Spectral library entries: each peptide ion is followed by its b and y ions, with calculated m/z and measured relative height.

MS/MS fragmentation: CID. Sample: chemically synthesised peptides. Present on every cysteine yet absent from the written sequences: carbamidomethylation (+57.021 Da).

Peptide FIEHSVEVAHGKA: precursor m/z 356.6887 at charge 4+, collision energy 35
109.579 ... 1 y2++
138.082 ... 1 y4+++
138.089 ... 1 y3++
161.761 ... 1 y5+++
206.619 ... 4 y4++
218.150 ... 1 y2+
237.798 ... 1 y7+++
242.137 ... 3 y5++
261.160 ... 14 b2+
264.134 ... 7 b4++
270.820 ... 1 y8+++
275.171 ... 4 y3+
291.672 ... 5 y6++
299.831 ... 5 y9+++
307.650 ... 2 b5++
345.517 ... 11 y10+++
356.193 ... 1 y7++
383.861 ... 4 b10+++
388.532 ... 92 y11+++
390.202 ... 1 b3+
402.868 ... 1 b11+++
405.727 ... 6 y8++
412.230 ... 6 y4+
421.706 ... 2 b7++
426.226 ... 100 y12+++
445.567 ... 7 b12+++
449.243 ... 18 y9++
471.240 ... 1 b8++
483.267 ... 4 y5+
506.759 ... 1 b9++
517.773 ... 11 y10++
527.261 ... 2 b4+
582.294 ... 4 y11++
582.336 ... 4 y6+
603.799 ... 1 b11++
614.293 ... 1 b5+
711.378 ... 2 y7+
713.362 ... 1 b6+
810.447 ... 1 y8+
842.404 ... 1 b7+
897.479 ... 1 y9+

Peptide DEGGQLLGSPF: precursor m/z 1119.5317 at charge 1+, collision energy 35
350.171 ... 1 y3+
359.120 ... 1 b4+
407.193 ... 1 y4+
487.178 ... 1 b5+
520.277 ... 3 y5+
600.262 ... 6 b6+
633.361 ... 5 y6+
713.346 ... 26 b7+
761.419 ... 1 y7+
770.368 ... 8 b8+
818.441 ... 1 y8+
857.400 ... 100 b9+
875.462 ... 3 y9+
954.453 ... 2 b10+
1004.505 ... 1 y10+

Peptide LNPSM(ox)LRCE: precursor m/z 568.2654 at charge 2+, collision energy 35
228.134 ... 8 b2+
289.142 ... 1 y4++
308.091 ... 2 y2+
325.187 ... 1 b3+
362.659 ... 1 y5++
406.175 ... 1 y6++
412.219 ... 1 b4+
414.723 ... 1 b7++
454.702 ... 100 y7++
464.192 ... 2 y3+
494.739 ... 5 b8++
511.723 ... 4 y8++
559.254 ... 25 b5+
577.276 ... 2 y4+
672.339 ... 1 b6+
724.312 ... 2 y5+
811.344 ... 2 y6+
828.440 ... 2 b7+
908.396 ... 34 y7+
988.470 ... 1 b8+
1022.439 ... 1 y8+

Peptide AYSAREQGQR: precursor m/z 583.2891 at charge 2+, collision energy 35
175.119 ... 22 y1+
235.108 ... 12 b2+
275.143 ... 2 b5++
303.178 ... 3 y2+
309.154 ... 3 y5++
322.140 ... 6 b3+
360.199 ... 13 y3+
387.204 ... 4 y6++
393.177 ... 2 b4+
403.693 ... 4 b7++
422.723 ... 11 y7++
432.204 ... 4 b8++
488.258 ... 100 y4+
547.771 ... 18 y9++
549.278 ... 23 b5+
617.300 ... 37 y5+
678.321 ... 49 b6+
806.379 ... 57 b7+
844.438 ... 1 y7+
863.401 ... 5 b8+
931.470 ... 8 y8+
991.459 ... 56 b9+